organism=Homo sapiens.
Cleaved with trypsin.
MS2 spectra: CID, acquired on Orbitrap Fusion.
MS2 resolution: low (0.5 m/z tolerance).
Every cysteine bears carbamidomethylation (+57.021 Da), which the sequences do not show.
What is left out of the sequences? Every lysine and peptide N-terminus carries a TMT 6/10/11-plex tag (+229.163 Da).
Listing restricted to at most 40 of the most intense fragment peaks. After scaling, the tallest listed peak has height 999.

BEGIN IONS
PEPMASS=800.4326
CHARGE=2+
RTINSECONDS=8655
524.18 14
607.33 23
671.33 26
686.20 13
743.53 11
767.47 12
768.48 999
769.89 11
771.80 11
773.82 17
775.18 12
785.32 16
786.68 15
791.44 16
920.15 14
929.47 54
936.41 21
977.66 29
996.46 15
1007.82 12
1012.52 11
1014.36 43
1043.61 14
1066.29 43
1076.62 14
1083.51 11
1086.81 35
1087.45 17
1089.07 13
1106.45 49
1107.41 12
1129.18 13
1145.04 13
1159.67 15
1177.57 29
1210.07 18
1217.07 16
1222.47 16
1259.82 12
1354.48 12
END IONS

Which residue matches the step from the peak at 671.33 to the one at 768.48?
With a residue mass of 97.05, proline (P) matches the gap of 97.15.

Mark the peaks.
- 929.47: y(9)
- 671.33: b(3)
- 768.48: b(4)

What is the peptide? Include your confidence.
FFM[+15.9949]PGFAPLTAR
Confidence in the match: probable, 90%

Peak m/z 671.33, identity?
m/z 671.33 represents b(3), namely the first 3 residues (FFM), charge 1+.

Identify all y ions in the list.
y9.

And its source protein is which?
Tubulin beta-3 chain (TUBB3, Q13509), residues 265 to 276.

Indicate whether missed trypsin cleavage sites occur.
Count: 0.